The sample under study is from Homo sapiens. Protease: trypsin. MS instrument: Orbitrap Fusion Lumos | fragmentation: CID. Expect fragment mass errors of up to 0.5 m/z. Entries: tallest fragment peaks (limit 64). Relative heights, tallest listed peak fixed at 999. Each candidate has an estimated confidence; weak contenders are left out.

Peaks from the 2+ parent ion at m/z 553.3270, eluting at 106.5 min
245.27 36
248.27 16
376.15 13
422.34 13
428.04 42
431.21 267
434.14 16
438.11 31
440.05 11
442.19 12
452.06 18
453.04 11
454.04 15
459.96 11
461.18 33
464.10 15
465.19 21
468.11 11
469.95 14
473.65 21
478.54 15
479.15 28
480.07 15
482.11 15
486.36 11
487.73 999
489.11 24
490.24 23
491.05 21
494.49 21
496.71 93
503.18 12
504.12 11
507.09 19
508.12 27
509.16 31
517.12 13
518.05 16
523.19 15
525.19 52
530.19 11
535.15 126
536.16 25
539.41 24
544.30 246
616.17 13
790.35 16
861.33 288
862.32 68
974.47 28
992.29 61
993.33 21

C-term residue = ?
L/I, leucine or isoleucine.

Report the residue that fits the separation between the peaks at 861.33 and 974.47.
A residue mass of 113.08, that of leucine or isoleucine (L/I), matches the observed gap of 113.14.

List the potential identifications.
[TMT6plex]-LFEGNALL
Chance of being right: 90%

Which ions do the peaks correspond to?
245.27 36 y2
248.27 16 unknown
376.15 13 unknown
422.34 13 unknown
428.04 42 unknown
431.21 267 unknown
434.14 16 unknown
438.11 31 unknown
440.05 11 unknown
442.19 12 unknown
452.06 18 unknown
453.04 11 unknown
454.04 15 unknown
459.96 11 unknown
461.18 33 unknown
464.10 15 unknown
465.19 21 unknown
468.11 11 unknown
469.95 14 unknown
473.65 21 unknown
478.54 15 unknown
479.15 28 unknown
480.07 15 unknown
482.11 15 unknown
486.36 11 unknown
487.73 999 unknown
489.11 24 unknown
490.24 23 unknown
491.05 21 unknown
494.49 21 unknown
496.71 93 unknown
503.18 12 unknown
504.12 11 unknown
507.09 19 unknown
508.12 27 unknown
509.16 31 unknown
517.12 13 unknown
518.05 16 unknown
523.19 15 unknown
525.19 52 unknown
530.19 11 unknown
535.15 126 unknown
536.16 25 unknown
539.41 24 unknown
544.30 246 prec-18^2
616.17 13 unknown
790.35 16 unknown
861.33 288 b6
862.32 68 b6 13C
974.47 28 b7
992.29 61 unknown
993.33 21 unknown

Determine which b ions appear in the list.
b6 and b7.

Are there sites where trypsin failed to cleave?
The peptide contains none.